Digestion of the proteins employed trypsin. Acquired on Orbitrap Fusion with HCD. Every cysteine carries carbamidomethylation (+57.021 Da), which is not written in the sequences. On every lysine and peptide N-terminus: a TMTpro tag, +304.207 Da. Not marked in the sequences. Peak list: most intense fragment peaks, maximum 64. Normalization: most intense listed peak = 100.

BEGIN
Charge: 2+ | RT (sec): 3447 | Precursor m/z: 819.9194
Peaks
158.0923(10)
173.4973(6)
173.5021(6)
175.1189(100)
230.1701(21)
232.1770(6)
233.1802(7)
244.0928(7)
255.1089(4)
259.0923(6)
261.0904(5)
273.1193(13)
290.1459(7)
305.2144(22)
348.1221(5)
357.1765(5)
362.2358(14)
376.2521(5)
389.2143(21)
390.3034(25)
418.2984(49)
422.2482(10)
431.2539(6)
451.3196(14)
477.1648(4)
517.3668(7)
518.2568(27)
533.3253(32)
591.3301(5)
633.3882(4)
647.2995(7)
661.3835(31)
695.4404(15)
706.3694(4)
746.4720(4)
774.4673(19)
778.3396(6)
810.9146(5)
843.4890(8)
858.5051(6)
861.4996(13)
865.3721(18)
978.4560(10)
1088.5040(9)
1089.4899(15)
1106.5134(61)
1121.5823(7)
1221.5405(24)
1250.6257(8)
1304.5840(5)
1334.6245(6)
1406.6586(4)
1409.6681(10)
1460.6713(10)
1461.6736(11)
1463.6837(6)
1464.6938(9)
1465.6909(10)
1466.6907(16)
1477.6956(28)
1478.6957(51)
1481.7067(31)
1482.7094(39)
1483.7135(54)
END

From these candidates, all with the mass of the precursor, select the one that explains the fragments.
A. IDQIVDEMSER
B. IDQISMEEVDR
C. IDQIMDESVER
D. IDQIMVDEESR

IDQISMEEVDR, candidate B.

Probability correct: 0.99
Annotated peaks: y1 175.1189, y2 290.1459, y3 389.2143, y4 518.2568, y5 647.2995, y6 778.3396, y7 865.3721, y8 978.4560, y9 1106.5134, y10 1221.5405, b1 418.2984, b2 533.3253, b3 661.3835, b4 774.4673, b5 861.4996, b7 1121.5823, b8 1250.6257, y1-NH3 158.0923, y2-NH3 273.1193, y9-H2O 1088.5040, y9-NH3 1089.4899, b5-H2O 843.4890, a1 390.3034, a3 633.3882, a4 746.4720, precursor-H2O++ 810.9146, int. DQ 244.0928, int. EE 259.0923, int. ME 261.0904, int. SME 348.1221, int. DQI 357.1765, int. SMEE 477.1648, tag ion 305.2144